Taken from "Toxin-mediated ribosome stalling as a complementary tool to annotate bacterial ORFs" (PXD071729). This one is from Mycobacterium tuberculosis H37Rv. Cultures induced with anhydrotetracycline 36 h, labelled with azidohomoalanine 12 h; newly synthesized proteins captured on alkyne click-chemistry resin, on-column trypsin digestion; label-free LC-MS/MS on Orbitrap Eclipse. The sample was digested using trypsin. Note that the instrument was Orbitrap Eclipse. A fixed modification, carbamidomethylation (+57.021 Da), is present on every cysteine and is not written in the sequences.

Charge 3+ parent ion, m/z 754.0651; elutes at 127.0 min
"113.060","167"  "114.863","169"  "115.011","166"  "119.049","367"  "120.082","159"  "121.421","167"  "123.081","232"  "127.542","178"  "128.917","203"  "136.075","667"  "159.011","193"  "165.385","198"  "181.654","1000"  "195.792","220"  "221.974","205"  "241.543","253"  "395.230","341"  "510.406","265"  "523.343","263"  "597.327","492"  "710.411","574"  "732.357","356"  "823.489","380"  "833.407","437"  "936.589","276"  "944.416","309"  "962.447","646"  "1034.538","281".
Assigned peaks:
* 395.230 = y3+
* 597.327 = y5+
* 710.411 = y6+
* 823.489 = y7+
* 936.589 = y8+
* 833.407 = b8+
* 962.447 = b9+
* 120.082 = imm. F
* 136.075 = imm. Y
Leading candidate: TPTFSDLAEAQYLLLTTFTK
P(correct): 0.90
Modifications: none | Chemical formula: C105H162N22O33 | Calculated mass: 2259.1675 Da | Precursor error: +2.7 ppm | Explained intensity: 43% | Backbone bonds with an ion: 7 of 19 | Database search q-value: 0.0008 | Protein: Conserved protein (Rv2061c, O86340) | Position in protein: 2-21 | Species: Mycobacterium tuberculosis | Order not shown by the fragments: T1-A8, A10-Y12, F18-K20